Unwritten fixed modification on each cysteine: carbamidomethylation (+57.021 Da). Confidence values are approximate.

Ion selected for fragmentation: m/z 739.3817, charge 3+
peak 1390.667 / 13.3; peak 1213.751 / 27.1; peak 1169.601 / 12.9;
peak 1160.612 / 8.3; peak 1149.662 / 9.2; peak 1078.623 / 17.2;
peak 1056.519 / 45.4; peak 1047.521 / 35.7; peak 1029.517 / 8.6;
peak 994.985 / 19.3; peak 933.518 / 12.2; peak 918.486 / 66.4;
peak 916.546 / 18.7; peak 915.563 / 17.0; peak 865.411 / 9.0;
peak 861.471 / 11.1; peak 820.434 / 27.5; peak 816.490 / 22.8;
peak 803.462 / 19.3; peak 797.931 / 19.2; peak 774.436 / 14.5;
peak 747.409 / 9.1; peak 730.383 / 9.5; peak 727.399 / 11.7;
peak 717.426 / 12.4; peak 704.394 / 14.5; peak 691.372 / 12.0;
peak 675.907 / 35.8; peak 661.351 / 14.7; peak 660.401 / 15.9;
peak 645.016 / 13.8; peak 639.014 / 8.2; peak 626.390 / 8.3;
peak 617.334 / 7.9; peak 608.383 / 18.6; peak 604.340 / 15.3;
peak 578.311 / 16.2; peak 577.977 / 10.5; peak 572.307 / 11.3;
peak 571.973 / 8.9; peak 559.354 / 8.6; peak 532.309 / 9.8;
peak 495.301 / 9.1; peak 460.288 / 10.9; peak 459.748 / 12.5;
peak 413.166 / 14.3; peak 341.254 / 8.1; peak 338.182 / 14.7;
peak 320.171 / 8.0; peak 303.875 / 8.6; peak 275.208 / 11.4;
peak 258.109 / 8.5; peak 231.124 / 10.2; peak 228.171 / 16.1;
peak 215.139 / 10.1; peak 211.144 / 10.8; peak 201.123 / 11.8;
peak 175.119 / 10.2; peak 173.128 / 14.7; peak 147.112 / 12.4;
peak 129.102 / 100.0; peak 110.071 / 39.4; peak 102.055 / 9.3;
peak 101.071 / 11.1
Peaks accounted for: 147.112 y1, 275.208 y2, 532.309 y4, 661.351 y5, 774.436 y6, 861.471 y7, 918.486 y8, 459.748 y8++, 1047.521 y9, 1160.612 y10, 1390.667 y12, 994.985 y17++, 228.171 b2, 341.254 b3, 727.399 b6, 1056.519 b9, 1169.601 b10, 129.102 y1-H2O, 1029.517 y9-H2O, 865.411 y15-NH3++, 211.144 b2-NH3, 101.071 imm. Q, 102.055 imm. E
Possible identities:
  VKLEQQ[Deamidated]VDDLEGSLEQEKK (prob. 0.50)
  VKLEQ[Deamidated]QVDDLEGSLEQEKK (prob. 0.45)
Localization is not certain.
Measured neutral mass: 2215.123 Da

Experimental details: Source organism: Homo sapiens. Experimental condition: material: right atrium biopsy; clinical group: mitral valve regurgitation; fraction: 6. Protein cleavage by trypsin. Precursors were fragmented using HCD; instrument: Q Exactive.